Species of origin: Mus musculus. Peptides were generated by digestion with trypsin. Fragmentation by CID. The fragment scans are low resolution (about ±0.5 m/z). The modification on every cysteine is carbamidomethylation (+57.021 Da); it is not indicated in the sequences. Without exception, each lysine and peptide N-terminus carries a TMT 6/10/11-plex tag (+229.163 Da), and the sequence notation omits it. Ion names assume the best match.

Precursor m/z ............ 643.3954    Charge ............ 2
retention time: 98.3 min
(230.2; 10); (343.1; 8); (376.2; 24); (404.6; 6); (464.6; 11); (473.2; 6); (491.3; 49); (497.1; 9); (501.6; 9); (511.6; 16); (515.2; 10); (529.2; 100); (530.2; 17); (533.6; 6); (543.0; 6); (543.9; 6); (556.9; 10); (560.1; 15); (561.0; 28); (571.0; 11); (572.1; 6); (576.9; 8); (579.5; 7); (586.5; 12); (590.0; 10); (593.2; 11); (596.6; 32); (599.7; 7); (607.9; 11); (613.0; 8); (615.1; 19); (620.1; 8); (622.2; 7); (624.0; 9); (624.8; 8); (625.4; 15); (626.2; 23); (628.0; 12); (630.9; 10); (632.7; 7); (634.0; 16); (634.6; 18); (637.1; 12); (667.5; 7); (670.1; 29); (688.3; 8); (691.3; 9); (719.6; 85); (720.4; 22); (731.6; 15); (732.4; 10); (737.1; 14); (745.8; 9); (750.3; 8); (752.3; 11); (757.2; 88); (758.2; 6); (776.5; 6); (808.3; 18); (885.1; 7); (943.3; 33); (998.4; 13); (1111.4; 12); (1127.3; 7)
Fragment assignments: 757.2 is y6+; 943.3 is y7+ +W; 343.1 is b1+ +L; 998.4 is b6+; 1111.4 is b7+ +L; 626.2 is y5-H2O+; 529.2 is y4+ or b2+; 758.2 is y6+ iso1
Matches:
* LWLDQLLR (95%)
Modified residues: only the fixed ones; Molecular formula: C58[13C]4H101N14[15N]O14; Monoisotopic mass: 1284.7757 Da; Share of listed intensity explained: 27%; Source protein: [F-actin]-monooxygenase MICAL1 (Mical1, Q8VDP3); Location: 956-963; Protein's organism: Mus musculus